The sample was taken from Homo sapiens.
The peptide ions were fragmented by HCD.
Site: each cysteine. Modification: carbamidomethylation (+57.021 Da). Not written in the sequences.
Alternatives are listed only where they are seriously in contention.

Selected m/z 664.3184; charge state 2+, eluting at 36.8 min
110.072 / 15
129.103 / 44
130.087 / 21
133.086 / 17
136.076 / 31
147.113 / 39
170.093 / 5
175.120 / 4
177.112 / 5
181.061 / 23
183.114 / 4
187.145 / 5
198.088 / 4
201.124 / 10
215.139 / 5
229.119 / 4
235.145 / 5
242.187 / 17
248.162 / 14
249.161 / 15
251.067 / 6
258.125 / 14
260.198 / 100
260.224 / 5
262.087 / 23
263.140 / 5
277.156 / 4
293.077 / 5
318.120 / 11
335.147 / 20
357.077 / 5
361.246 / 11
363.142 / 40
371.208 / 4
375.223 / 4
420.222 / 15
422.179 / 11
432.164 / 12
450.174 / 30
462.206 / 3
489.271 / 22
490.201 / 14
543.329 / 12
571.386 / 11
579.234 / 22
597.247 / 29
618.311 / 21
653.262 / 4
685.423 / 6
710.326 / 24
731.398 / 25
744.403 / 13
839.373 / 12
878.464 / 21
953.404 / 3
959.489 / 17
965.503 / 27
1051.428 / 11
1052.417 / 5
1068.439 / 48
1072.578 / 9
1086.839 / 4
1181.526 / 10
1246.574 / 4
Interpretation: (-17.03)-QNHSFLENDLK
Probability correct: 99%
Modifications: cyclisation to pyroglutamate on the N-terminus; Molecular formula: C58H86N16O20; Monoisotopic mass: 1326.6204 Da; Precursor error: +1.4 ppm; Organism: Homo sapiens; Observed mass: 1326.622 Da
Fragment matches: y2 260.198; b9 1068.439; y1-H2O 129.103; b3 363.142; y1 147.113; b4 450.174; b5 597.247; y8 965.503; y6 731.398; b6 710.326; y4 489.271; b5-H2O 579.234; y1-NH3 130.087; y5 618.311; y7 878.464; a3 335.147; y2-H2O 242.187; H immonium 110.072; b7 839.373; b4-H2O 432.164; a4 422.179; b10 1181.526; int(DL-CO) 201.124; y3 375.223; int(DL) 229.119; a2 198.088; b8 953.404